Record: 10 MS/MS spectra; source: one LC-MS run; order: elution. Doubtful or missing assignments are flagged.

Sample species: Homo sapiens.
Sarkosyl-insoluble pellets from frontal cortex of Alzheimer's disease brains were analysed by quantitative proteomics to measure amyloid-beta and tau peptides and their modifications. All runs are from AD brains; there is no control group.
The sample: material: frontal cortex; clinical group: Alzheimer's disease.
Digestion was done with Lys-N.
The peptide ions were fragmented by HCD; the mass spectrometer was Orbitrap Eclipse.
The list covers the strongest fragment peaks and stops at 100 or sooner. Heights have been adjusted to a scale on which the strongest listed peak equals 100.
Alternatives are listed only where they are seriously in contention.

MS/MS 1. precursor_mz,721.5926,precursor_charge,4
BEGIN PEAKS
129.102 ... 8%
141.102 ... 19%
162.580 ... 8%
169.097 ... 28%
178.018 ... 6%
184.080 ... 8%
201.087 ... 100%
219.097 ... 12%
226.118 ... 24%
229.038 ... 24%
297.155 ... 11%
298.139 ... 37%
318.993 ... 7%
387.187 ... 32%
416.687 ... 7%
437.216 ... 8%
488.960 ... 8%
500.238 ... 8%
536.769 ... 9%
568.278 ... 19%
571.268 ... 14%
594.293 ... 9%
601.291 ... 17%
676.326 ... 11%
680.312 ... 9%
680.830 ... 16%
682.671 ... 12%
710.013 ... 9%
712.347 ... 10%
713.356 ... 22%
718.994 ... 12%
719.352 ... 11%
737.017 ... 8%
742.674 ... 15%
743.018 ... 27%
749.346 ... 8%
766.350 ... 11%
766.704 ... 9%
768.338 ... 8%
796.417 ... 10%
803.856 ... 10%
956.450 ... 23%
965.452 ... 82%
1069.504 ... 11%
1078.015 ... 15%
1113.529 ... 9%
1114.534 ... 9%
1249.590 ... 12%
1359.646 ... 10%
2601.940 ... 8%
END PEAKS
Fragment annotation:
141.10  internal PA-CO
169.10  internal PA
201.09  y_2-H2O
219.10  y_2
226.12  internal PQ
297.16  internal PQA
298.14  internal AEP
387.19  y_4
536.77  b_10++
568.28  internal PQAAAE
601.29  b_11++
676.33  b_19+++
680.31  b_13++
956.45  b_18-H2O++
965.45  b_18++
1069.50  b_20-NH3++
1078.02  b_20++
1113.53  b_21++
1359.65  b_13
Call: KK(cam)AEGAATEEEGTPKESEPQAAAEPAEA
Confidence: 0.10
Other contenders: KKAE(cam)GAATEEEGTPKESEPQAAAEPAEA, probability 0.10; KKAEGAATEE(cam)EGTPKESEPQAAAEPAEA, probability 0.05; KKAEGAATE(cam)EEGTPKESEPQAAAEPAEA, probability 0.05

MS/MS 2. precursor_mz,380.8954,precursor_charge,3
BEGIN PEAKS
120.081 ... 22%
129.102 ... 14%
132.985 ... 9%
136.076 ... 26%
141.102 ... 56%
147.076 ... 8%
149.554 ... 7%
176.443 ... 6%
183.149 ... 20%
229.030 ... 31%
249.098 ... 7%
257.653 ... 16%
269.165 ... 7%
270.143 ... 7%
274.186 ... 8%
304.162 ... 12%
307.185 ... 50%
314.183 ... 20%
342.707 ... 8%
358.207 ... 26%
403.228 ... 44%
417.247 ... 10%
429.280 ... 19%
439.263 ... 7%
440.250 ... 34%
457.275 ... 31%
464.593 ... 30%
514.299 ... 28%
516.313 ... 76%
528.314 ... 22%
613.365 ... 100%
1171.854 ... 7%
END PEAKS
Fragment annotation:
270.14  b_2-NH3
274.19  y_2
307.19  y_5++
342.71  y_6++
358.21  b_3
403.23  y_3
429.28  a_4
439.26  b_4-H2O
440.25  b_4-NH3
457.28  b_4
516.31  y_4
528.31  b_5
613.37  y_5
Call: (cam)-KTAVAPIERV
Confidence: 0.50
Other contenders: K(cam)TAVAPIERV, probability 0.10

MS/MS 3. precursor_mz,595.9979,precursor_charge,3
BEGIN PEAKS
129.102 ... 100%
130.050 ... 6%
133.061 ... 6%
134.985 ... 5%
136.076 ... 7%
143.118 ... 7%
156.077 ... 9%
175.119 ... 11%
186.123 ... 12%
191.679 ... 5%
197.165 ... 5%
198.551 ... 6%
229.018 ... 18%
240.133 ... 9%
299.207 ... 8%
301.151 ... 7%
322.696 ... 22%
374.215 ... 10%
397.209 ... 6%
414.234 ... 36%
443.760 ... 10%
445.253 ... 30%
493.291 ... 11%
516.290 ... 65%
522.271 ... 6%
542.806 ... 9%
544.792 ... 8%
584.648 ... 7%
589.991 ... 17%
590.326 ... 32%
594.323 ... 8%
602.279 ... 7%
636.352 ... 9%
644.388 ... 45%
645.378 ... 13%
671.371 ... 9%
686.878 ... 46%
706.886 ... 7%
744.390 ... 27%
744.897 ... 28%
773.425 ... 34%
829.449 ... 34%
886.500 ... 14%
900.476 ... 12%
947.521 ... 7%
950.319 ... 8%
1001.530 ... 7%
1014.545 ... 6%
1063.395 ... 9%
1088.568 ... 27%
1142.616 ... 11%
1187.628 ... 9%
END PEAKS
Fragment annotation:
175.12  y_1
186.12  b_2
299.21  b_3
301.15  internal N(deam)GK
322.70  y_6++
374.22  y_3
397.21  b_4-NH3
414.23  b_4
443.76  y_8++
445.25  y_4
516.29  y_5
544.79  y_10++
589.99  precursor-H2O+++
590.33  precursor-NH3+++
594.32  y_11++
644.39  y_6
671.37  b_13++
686.88  y_13++
706.89  b_14++
744.39  y_14++
744.90  y_14++ isotope
773.43  y_7
829.45  y_16++
886.50  y_8
900.48  b_9
1001.53  y_9
1088.57  y_10
1142.62  b_11
1187.63  y_11
Call: KGLN(deam)GKVSDLEKAAAQR
Confidence: 0.99

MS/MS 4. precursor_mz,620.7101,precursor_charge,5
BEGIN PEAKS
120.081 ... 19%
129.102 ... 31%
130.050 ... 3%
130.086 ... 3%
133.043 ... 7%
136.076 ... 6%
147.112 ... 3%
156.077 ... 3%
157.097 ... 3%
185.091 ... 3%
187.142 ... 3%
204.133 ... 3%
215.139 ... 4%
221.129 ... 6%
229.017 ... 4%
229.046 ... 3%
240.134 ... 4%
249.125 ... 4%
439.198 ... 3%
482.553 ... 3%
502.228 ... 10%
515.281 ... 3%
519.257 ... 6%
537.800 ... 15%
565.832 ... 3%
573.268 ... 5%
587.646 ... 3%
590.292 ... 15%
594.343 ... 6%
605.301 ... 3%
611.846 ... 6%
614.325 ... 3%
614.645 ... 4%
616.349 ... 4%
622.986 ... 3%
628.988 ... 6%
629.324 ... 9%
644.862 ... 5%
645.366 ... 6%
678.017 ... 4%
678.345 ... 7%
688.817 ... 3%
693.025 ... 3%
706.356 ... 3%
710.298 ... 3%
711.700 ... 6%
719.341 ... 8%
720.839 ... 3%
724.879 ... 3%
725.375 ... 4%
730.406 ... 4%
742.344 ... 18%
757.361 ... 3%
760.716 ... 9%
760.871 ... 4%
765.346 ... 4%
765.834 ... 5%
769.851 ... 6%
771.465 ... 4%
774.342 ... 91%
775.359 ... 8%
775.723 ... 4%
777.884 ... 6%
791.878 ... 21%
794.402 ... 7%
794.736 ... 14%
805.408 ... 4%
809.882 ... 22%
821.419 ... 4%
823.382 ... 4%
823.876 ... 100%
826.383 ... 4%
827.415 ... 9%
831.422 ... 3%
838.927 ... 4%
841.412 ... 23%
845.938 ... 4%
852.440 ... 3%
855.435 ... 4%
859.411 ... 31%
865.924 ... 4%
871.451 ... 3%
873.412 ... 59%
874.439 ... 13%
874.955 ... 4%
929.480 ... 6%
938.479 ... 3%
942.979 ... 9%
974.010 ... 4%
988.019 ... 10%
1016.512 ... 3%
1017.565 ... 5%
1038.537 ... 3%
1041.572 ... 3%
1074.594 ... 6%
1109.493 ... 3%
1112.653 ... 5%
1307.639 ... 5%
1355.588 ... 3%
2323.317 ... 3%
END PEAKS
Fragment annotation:
120.08  F immonium
129.10  y_1-H2O
130.09  y_1-NH3
133.04  C(cam) immonium
147.11  y_1
240.13  b_2-H2O
502.23  b_4-NH3
515.28  internal LSEK(cam)
519.26  b_4
537.80  y_8++
573.27  b_5-NH3
590.29  b_5
594.34  y_9++
628.99  y_15+++
629.32  y_15+++ isotope
644.86  y_10++
645.37  y_10++ isotope
678.02  y_16+++
678.35  y_16+++ isotope
711.70  y_17+++
719.34  b_6
724.88  y_11++
725.38  y_11++ isotope
760.72  y_18+++
769.85  b_13++
794.40  y_19+++
794.74  y_19+++ isotope
826.38  b_14++
838.93  y_13++
865.92  y_14-NH3++
874.44  y_14++
942.98  y_15++
1016.51  y_16++
1074.59  y_8
Call: KEFNAETFTFHADIC(cam)TLSEK(cam)ERQIK
Confidence: 0.25
Other contenders: KEFNAETFTFHADIC(cam)TLSE(cam)KERQIK, probability 0.20; KEFNAETFTFHADIC(cam)TLSEKE(cam)RQIK, probability 0.20; KEFNAETFTFHADIC(cam)TLSEKERQIK(cam), probability 0.05

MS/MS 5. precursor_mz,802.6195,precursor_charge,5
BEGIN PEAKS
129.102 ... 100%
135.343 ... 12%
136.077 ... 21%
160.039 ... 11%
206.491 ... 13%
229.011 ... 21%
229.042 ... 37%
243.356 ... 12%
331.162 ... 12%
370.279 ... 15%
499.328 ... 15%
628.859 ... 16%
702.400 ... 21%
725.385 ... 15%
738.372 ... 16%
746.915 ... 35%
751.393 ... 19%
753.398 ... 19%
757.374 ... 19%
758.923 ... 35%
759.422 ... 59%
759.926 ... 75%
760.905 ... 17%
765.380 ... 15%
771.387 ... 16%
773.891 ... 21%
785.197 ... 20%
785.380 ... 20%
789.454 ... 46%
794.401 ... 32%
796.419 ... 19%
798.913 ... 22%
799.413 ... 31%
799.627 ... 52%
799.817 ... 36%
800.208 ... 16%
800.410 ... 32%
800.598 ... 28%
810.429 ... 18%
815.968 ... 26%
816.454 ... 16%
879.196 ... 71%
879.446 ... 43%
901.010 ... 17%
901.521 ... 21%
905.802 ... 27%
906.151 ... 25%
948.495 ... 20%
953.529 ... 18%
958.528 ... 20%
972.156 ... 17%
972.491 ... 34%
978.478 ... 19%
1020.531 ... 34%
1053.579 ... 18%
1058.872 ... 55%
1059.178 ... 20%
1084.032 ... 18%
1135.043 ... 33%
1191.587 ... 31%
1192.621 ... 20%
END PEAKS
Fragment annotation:
129.10  b_2++
370.28  b_3
499.33  b_4
628.86  y_10++
702.40  y_11++
725.39  y_19+++
759.42  y_12++
759.93  y_12++ isotope
815.97  y_13++
901.01  y_15++
953.53  b_8
Call: KKIEPELDGSAQVTSHDASTNGLINFIKQ(deam)QREARVQ
Confidence: 0.35
Other contenders: KKIEPELDGSAQVTSHDASTNGLINFIKQQ(deam)REARVQ, probability 0.35; KKIEPELDGSAQVTSHDASTNGLIN(deam)FIKQQREARVQ, probability 0.05; KKIEPELDGSAQVTSHDASTNGLINFIKQQREARVQ(deam), probability 0.05

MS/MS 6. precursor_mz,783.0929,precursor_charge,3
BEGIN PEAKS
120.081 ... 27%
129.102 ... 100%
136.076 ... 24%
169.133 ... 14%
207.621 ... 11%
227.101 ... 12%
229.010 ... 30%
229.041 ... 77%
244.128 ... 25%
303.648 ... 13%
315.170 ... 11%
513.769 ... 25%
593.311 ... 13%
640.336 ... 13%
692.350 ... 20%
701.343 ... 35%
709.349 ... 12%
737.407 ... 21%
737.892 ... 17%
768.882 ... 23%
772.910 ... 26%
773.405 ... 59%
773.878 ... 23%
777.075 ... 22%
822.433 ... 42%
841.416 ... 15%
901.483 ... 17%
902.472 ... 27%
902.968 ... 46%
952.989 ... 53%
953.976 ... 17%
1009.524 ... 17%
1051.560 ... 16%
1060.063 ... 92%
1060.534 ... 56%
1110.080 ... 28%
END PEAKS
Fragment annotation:
120.08  F immonium
244.13  internal SGV
737.41  y_13++
772.91  y_14++
773.41  y_14++ isotope
777.08  precursor-NH3+++
822.43  y_15++
902.47  y_16++
902.97  y_16++ isotope
952.99  y_17++
1009.52  y_18++
1060.06  y_19++
Call: KVTLTC(cam)VAPLSGVDFQLRRGE selected as M+1
Confidence: 0.90

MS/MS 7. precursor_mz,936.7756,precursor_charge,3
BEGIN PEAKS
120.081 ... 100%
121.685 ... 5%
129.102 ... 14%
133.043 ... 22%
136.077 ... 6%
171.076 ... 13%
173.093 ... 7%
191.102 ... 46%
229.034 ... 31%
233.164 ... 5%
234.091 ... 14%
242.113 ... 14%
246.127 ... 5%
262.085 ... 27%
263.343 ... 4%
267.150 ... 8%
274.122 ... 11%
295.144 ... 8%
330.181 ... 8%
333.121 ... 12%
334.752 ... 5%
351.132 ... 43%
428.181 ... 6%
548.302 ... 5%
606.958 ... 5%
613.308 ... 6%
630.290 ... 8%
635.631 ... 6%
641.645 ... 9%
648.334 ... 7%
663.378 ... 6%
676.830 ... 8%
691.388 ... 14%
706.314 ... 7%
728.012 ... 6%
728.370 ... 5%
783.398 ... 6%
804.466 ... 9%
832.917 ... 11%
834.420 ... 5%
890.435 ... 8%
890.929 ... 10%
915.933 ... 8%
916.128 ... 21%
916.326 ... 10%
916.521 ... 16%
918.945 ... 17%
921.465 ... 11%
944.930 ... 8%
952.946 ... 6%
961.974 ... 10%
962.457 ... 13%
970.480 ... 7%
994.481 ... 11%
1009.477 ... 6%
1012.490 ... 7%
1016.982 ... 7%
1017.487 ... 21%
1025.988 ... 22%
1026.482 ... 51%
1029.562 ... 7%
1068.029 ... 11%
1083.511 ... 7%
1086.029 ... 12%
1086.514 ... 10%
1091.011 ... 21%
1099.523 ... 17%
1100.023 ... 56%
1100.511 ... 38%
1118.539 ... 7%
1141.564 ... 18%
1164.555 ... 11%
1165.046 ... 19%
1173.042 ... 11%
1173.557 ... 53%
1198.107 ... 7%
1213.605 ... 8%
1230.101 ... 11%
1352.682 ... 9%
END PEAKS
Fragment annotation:
120.08  F immonium
133.04  C(cam) immonium
173.09  y_2-H2O
191.10  y_2
333.12  y_3-H2O
351.13  y_3
648.33  b_13++
676.83  b_14++
691.39  b_7
804.47  b_8
832.92  b_17++
952.95  b_20-H2O++
1016.98  b_21-H2O++
1017.49  b_21-NH3++
1025.99  b_21++
1026.48  b_21++ isotope
1091.01  b_22-NH3++
1099.52  b_22++
1164.56  b_23-NH3++
1173.04  b_23++
1352.68  b_14
Call: KHTGPGILSM(ox)AN(deam)AGPNTNGSQFFIC(cam)TA
Confidence: 0.65
Other contenders: KHTGPGILSM(ox)ANAGPNTN(deam)GSQFFIC(cam)TA, probability 0.10

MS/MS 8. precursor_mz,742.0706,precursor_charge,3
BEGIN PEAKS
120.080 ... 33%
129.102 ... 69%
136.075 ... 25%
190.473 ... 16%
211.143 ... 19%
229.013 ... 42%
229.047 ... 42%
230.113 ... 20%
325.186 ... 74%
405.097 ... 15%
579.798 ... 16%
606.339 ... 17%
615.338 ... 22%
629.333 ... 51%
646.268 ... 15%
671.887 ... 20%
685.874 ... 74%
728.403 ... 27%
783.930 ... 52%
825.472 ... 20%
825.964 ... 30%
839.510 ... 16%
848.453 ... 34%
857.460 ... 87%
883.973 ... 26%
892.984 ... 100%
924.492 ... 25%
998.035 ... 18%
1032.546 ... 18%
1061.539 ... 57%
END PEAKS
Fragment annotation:
211.14  internal PL
230.11  y_2
325.19  b_6-NH3++
579.80  b_10++
629.33  b_11++
685.87  b_12++
783.93  b_14-H2O++
848.45  b_15-H2O++
857.46  b_15++
883.97  b_16-H2O++
892.98  b_16++
998.04  b_18++
1061.54  b_9
Call: ELRVAPEEHPVLLTEAPLNP
Confidence: 0.90

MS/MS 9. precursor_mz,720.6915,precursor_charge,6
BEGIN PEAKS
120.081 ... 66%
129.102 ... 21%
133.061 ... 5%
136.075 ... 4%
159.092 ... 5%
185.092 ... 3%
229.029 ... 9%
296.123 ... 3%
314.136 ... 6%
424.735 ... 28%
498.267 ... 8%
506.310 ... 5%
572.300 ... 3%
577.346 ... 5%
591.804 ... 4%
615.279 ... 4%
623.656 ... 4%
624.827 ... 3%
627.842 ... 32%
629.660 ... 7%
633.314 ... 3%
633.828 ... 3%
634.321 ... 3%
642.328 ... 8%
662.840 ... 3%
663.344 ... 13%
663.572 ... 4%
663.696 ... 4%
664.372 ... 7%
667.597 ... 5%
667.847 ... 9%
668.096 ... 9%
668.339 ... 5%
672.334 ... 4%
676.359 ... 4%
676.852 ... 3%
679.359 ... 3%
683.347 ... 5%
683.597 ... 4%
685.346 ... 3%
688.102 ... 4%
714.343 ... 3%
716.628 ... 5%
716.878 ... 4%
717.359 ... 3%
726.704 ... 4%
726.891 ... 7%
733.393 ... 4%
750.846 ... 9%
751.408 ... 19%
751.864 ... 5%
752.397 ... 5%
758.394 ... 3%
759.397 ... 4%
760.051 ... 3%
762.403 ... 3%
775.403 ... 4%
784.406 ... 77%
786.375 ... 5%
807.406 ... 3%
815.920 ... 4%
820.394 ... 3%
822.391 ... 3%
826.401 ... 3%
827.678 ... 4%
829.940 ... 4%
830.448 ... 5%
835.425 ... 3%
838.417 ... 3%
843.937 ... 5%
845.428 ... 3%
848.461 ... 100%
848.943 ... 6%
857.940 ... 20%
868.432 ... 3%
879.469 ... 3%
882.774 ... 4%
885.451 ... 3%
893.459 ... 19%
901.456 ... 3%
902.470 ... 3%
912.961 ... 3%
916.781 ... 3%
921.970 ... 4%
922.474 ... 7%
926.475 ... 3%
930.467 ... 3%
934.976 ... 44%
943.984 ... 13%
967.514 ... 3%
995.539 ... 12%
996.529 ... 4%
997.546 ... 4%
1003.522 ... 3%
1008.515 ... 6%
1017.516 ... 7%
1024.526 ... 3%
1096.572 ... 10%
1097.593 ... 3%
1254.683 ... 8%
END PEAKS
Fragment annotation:
120.08  F immonium
159.09  W immonium
591.80  y_11++
633.31  y_12-H2O++
642.33  y_12++
733.39  y_6
750.85  y_14++
786.38  y_15++
882.77  b_24+++
967.51  y_8
1024.53  y_9
Call: KVWGSIKGLTEGLHGFHVHEFGDNTAGC(cam)TSAGPHFNPLSR selected as M+1
Confidence: 0.60

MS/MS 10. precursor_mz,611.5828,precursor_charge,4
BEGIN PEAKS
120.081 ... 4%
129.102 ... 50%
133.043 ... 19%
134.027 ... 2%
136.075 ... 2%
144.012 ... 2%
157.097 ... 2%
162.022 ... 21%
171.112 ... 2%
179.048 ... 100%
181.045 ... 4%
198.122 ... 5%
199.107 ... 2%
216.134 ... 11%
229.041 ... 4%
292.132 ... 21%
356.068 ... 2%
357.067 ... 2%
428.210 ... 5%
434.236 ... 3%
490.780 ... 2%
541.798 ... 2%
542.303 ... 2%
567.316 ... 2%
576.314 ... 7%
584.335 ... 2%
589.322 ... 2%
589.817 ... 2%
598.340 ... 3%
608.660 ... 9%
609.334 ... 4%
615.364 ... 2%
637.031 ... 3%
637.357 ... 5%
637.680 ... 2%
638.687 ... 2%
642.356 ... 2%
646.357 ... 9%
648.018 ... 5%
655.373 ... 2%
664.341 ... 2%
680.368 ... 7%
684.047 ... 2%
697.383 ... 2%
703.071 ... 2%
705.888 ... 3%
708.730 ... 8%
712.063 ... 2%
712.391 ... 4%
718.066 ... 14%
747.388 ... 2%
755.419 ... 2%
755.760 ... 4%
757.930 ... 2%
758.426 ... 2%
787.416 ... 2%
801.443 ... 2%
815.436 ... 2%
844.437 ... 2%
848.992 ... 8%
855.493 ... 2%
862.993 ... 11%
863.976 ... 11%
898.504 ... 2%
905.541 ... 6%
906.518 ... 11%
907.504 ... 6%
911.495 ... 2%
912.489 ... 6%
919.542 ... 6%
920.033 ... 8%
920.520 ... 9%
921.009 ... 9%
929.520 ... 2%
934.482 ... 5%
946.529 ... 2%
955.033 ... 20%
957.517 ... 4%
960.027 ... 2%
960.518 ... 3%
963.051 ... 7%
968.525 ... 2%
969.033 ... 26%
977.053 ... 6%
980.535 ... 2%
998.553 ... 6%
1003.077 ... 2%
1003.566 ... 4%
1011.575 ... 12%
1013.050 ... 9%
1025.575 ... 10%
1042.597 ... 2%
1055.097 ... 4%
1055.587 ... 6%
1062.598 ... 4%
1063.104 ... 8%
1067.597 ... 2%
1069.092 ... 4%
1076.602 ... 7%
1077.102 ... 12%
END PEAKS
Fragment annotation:
120.08  F immonium
133.04  C(cam) immonium
157.10  b_3++
179.05  y_1
198.12  b_2-H2O
199.11  b_2-NH3
216.13  b_2
292.13  y_2
428.21  b_4
541.80  b_10++
542.30  b_10++ isotope
598.34  b_11++
646.36  b_13-H2O++
648.02  b_18+++
655.37  b_13++
680.37  b_19+++
697.38  b_14-NH3++
705.89  b_14++
718.07  b_20+++
755.42  b_15++
755.76  b_21+++
787.42  y_6
863.98  y_15-H2O++
898.50  b_17-NH3++
920.52  y_16-H2O++
921.01  y_16-NH3++
929.52  y_16++
934.48  y_7
1067.60  b_20-H2O++
1076.60  b_20++
1077.10  b_20++ isotope
Call: KSPN(deam)GTIRNILGGTVFREPIIC(cam)
Confidence: 0.80
Other contenders: KSPNGTIRN(deam)ILGGTVFREPIIC(cam), probability 0.05